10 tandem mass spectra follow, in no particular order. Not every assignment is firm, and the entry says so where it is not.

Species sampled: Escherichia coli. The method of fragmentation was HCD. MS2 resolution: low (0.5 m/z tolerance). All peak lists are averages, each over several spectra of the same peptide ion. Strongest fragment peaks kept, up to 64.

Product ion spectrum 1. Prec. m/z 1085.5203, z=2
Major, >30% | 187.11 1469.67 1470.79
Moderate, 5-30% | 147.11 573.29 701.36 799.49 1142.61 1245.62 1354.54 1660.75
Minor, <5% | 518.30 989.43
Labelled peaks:
147.11,y1 +K
1469.67,y13
573.29,b6
701.36,b7 +K
1142.61,b11
1660.75,b16
187.11,a2
799.49,y7 or y14^2
1470.79,y13 iso1
Putative peptide: TIVSDGKPQTDNDTGMISYK
Confidence: fairly high
Not ruled out: none close
Mods: none
Theoretical neutral mass: 2169.0260 Da
Matched intensity: 94%
Cleavages seen: 5 of 19

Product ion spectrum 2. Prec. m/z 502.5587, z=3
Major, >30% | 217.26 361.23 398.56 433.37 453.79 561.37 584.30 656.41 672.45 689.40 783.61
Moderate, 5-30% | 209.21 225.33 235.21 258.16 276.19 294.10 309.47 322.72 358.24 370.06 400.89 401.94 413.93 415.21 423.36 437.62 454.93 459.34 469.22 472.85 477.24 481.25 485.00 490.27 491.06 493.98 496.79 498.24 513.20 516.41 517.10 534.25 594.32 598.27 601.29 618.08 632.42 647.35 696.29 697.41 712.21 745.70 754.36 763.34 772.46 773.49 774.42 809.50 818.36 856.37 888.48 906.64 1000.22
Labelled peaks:
361.23,y2 +WR
490.27,y3 +E
561.37,y4 +A
888.48,y7 +AQQ
217.26,b2 +TD
433.37,b4 +DT
415.21,b4-H2O
689.40,y5 or b7
496.79,p-H2O^3
Putative peptide: TDDTANAQQAEWR
Confidence: high
Not ruled out: none close
Mods: none
Theoretical neutral mass: 1504.6542 Da
Matched intensity: 23%
Cleavages seen: 6 of 12

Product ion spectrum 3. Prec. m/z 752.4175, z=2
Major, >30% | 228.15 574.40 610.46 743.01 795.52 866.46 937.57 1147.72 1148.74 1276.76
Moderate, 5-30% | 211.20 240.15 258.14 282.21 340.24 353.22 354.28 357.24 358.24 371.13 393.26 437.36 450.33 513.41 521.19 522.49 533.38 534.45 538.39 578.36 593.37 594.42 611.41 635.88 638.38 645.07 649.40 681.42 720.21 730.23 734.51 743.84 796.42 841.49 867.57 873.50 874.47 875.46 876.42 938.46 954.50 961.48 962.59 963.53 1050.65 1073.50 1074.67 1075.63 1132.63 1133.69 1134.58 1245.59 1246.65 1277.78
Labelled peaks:
513.41,y4
610.46,y5 +P
681.42,y6 +A
795.52,y7 +N
866.46,y8 +A
937.57,y9 +A
1050.65,y10 +L
1147.72,y11 +P
574.40,y11^2
1276.76,y12 +E
228.15,b2 +VQ
357.24,b3 +E
638.38,b6 +PLA
593.37,y5-NH3
211.20,b2-NH3
340.24,b3-NH3
437.36,b4-NH3
743.01,p-H2O^2
358.24,b3 iso1
611.41,y5 iso1
796.42,y7 iso1
867.57,y8 iso1
938.46,y9 iso1
1148.74,y11 iso1
1277.78,y12 iso1
Putative peptide: VQEPLAANAPPQLR
Confidence: high
Not ruled out: none close
Mods: none
Theoretical neutral mass: 1502.8205 Da
Matched intensity: 65%
Cleavages seen: 9 of 13

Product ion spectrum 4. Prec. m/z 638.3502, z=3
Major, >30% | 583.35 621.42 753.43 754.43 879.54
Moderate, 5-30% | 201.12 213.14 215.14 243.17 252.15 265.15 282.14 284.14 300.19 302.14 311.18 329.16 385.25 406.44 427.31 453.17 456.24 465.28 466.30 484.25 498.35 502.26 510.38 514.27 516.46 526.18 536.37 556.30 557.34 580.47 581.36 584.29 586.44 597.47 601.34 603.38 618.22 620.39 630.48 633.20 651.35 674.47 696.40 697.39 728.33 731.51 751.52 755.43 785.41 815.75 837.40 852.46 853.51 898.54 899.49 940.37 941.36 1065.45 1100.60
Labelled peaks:
696.40,y6
753.43,y7 +G
852.46,y8 +V
484.25,b5
597.47,b6 +I
751.52,b8 +PG
898.54,b9 +F
754.43,y7 iso1
Putative peptide: VGVLDIPGFYVGL[+6.0201]TDDVK
Confidence: fairly high
Not ruled out: none close
Mods: a heavy SILAC label on L13
Theoretical neutral mass: 1912.0289 Da
Matched intensity: 21%
Cleavages seen: 7 of 17

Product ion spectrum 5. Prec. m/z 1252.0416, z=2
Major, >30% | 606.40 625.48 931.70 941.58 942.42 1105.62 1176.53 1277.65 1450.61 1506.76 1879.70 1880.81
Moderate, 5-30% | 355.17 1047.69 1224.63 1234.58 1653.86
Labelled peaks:
625.48,y5
942.42,y8 +SDD
1105.62,y9 +Y
1176.53,y10 +A
1277.65,y11 +T
1506.76,y14 +GGD
1653.86,y15 +F
1879.70,y17 +PE
931.70,y17-H2O^2
606.40,b5-H2O
1880.81,y17 iso1
Putative peptide: YTDMLPEFGGDTAYSDDFFVGR
Confidence: fairly high
Not ruled out: none close
Mods: none
Theoretical neutral mass: 2502.0686 Da
Matched intensity: 81%
Cleavages seen: 8 of 21

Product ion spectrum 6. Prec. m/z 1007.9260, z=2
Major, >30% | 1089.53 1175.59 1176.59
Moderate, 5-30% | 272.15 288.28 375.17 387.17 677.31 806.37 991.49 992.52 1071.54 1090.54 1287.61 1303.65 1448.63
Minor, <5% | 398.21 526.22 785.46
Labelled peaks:
288.28,y2 +IR
806.37,y6
992.52,y7 +W
1089.53,y8 +P
1176.59,y9 +S
1448.63,y12 +GSQ
1071.54,y8-H2O
1287.61,y10-NH3
1090.54,y8 iso1
Putative peptide: YSNSN[+0.9840]GSQSPWMEEQ[+0.9840]IR
Confidence: low
Not ruled out: YSN[+0.9840]SN[+0.9840]GSQSPWMEEQIR (very low); YSN[+0.9840]SNGSQSPWMEEQ[+0.9840]IR (very low)

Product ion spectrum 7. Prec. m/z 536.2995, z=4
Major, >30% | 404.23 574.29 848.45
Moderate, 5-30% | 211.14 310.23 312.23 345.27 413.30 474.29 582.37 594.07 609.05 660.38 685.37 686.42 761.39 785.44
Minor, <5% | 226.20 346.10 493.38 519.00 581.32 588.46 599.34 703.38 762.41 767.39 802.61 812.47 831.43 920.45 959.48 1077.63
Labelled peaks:
404.23,y3 +DNR
574.29,y5 +VA
703.38,b7
588.46,y10-H2O^2
685.37,b7-H2O or y6-NH3
Putative peptide: VDSGKPL[+6.0201]VFHQLIQVADNR
Confidence: low
Not ruled out: none close

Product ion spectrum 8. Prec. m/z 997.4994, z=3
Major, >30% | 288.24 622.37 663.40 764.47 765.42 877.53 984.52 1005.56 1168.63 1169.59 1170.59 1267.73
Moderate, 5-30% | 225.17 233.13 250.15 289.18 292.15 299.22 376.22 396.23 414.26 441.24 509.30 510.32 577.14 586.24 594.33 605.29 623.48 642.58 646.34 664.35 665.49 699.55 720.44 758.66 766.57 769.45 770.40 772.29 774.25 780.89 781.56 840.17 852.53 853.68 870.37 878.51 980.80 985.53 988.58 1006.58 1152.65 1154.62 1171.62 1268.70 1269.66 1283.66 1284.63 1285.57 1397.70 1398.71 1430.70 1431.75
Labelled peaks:
288.24,y2 +LR
663.40,y5 +PYD
764.47,y6 +T
877.53,y7 +I
1005.56,y8 +Q
1168.63,y9 +Y
1267.73,y10 +V
1430.70,y11 +Y
225.17,b2 +SH
396.23,b4 +GN
509.30,b5 +L
622.37,b6 +L
769.45,b7 +F
870.37,b8 +T
984.52,b9 +N
1283.66,b11 +WL
642.58,b11^2
1397.70,b12 +N
699.55,b12^2
780.89,b13^2 +Y
646.34,y5-NH3
988.58,y8-NH3
852.53,b8-H2O
1152.65,b10-H2O
594.33,a6
510.32,b5 iso1
623.48,b6 iso1
664.35,y5 iso1
765.42,y6 iso1
770.40,b7 iso1
878.51,y7 iso1
985.53,b9 iso1
1006.58,y8 iso1
1169.59,y9 iso1
1268.70,y10 iso1
1284.63,b11 iso1
1398.71,b12 iso1
1431.75,y11 iso1
Putative peptide: SHGNLLFTNWLNYYVYQITPYDLR
Confidence: high
Not ruled out: none close
Mods: none
Theoretical neutral mass: 2989.4763 Da
Matched intensity: 75%
Cleavages seen: 17 of 23

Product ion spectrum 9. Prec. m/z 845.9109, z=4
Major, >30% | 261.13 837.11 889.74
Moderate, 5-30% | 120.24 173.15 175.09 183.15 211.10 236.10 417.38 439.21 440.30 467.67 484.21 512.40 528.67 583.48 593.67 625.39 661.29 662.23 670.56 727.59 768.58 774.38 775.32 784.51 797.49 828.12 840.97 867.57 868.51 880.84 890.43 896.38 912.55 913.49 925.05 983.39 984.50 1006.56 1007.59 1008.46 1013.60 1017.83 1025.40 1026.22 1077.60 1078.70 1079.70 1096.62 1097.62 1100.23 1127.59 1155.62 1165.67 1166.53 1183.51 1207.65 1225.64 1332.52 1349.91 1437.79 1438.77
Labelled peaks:
175.09,y1 +R
775.32,y6
912.55,y7 +H
1025.40,y8 +L
1225.64,y10 +AE
670.56,y11^2 +N
784.51,y13^2 +LD
840.97,y14^2 +L
889.74,y15^2 +P
925.05,y16^2 +A
1026.22,y18^2 +SD
797.49,b8
983.39,b9 +W
1096.62,b10 +L
1183.51,b11 +S
1008.46,y8-NH3
183.15,b2-H2O
173.15,a2
1155.62,a11
120.24,imm(F)
913.49,y7 iso1
984.50,b9 iso1
Putative peptide: SLISMHGAWLSFSDAPLLDNAELHIEDNER
Confidence: high
Not ruled out: none close
Mods: none
Theoretical neutral mass: 3379.6143 Da
Matched intensity: 39%
Cleavages seen: 15 of 29

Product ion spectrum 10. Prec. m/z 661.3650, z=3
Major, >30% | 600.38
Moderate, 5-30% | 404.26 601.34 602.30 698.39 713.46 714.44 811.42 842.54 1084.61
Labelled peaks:
404.26,y4
600.38,y6 +PV
713.46,y7 +I
842.54,y8 +E
1084.61,y10 +LE
698.39,b7
601.34,y6 iso1
714.44,y7 iso1
Putative peptide: TVN[+0.9840]GVILEALEEIPVAGTR
Confidence: fairly high
Not ruled out: none close
Mods: deamidation on N3
Theoretical neutral mass: 1981.0732 Da
Matched intensity: 93%
Cleavages seen: 6 of 18